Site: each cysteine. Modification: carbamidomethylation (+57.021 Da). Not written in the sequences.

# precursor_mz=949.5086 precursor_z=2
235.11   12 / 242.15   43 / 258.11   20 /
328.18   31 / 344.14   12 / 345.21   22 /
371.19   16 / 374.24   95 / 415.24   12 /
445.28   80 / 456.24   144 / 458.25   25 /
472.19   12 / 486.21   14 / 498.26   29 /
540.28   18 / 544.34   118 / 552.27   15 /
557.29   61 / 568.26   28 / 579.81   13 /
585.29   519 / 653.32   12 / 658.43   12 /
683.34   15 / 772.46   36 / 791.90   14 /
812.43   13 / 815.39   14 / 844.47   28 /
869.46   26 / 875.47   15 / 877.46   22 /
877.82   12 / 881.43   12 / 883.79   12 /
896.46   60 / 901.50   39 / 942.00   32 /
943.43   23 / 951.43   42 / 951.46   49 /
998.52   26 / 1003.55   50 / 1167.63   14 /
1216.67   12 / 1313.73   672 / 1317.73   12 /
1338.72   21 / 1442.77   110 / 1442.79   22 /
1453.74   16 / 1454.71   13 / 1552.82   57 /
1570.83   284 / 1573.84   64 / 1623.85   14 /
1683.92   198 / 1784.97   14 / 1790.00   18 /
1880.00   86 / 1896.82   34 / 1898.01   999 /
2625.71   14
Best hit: DVLQEPK(hib)TEDIVAVQK
Confidence in the match: 0.90
PTMs: hydroxyisobutyrylation on K7
Formula: C83H140N20O30
Theoretical neutral mass: 1897.0044 Da
Mass error: -0.9 ppm
Matched intensity: 79%
Bond coverage: 12 of 15
Source protein: Neprilysin (Mme, Q61391)
Residues: 120-135
Organism: Mus musculus
Observed mass: 1897.003 Da
Order not shown by the fragments: D1-V2, D10-I11, Q15-K16
Identified fragments: precursor 1898.01; y(11) 1313.73; b(5) 585.29; y(13) 1570.83; y(14) 1683.92; b(4) 456.24; y(5) 544.34; y(12) 1442.77; y(3) 374.24; y(4) 445.28; a(5) 557.29; b(7) 896.46; y(13)-H2O 1552.82; y(8) 901.50; y(7) 772.46; b(3) 328.18; b(5)-NH3 568.26; int LQE 371.19; b(12) 1453.74; b(14) 1623.85; b(14)++ 812.43; y(10) 1216.67

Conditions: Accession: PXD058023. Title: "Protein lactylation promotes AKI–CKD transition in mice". Material from Mus musculus was analysed. Sample conditions: material: kidney. Digestion was done with trypsin. Measured on timsTOF Pro. Multiply charged fragments may be listed at their singly charged m/z, since the data were charge-deconvoluted.